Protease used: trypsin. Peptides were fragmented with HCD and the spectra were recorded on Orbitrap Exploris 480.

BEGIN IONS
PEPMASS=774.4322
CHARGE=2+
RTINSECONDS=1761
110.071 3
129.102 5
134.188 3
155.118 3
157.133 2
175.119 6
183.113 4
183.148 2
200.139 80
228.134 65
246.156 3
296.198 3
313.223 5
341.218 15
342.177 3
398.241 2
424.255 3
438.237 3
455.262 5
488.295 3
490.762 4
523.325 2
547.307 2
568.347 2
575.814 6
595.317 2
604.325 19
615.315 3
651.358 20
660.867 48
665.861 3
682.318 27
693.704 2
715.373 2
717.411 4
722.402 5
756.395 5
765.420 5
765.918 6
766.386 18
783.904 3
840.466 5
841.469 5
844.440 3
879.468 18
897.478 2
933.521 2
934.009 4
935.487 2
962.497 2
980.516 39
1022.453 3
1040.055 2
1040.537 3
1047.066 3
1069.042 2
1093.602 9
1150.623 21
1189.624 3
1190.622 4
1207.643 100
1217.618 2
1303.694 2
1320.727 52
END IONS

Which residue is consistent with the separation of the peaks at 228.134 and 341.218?
Subtraction gives 113.084, which matches the residue mass of leucine or isoleucine (L/I) (113.084).

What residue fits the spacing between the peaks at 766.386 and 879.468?
A gap of 113.082 fits leucine or isoleucine (L/I), residue mass 113.084.

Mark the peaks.
175.119  y1 +R
246.156  y2 +A
488.295  y4 +NK
651.358  y5 +Y
766.386  y6 +D
879.468  y7 +L
980.516  y8 +T
490.762  y8(2+)
1093.602  y9 +L
547.307  y9(2+)
1150.623  y10 +G
575.814  y10(2+)
1207.643  y11 +G
604.325  y11(2+)
1320.727  y12 +I
660.867  y12(2+)
717.411  y13(2+) +I
228.134  b2 +NI
341.218  b3 +I
398.241  b4 +G
455.262  b5 +G
568.347  b6 +L
962.497  y8-H2O
1189.624  y11-H2O
1190.622  y11-NH3
595.317  y11-H2O(2+)
1303.694  y12-NH3
438.237  b5-NH3
200.139  a2
313.223  a3
765.420  precursor-H2O(2+)
765.918  precursor-NH3(2+)

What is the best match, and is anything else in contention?
NIIGGLTLDYNKAR, 99%

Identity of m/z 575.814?
What appears at m/z 575.814 is y10(2+), namely the last 10 residues (GLTLDYNKAR), charge 2+.

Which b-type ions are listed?
b2, b3, b4, b5 and b6.

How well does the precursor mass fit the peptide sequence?
+2.0 ppm, based on a calculated m/z of 774.4306.

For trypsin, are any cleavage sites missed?
The missed-cleavage count is 1, with no cut after K12.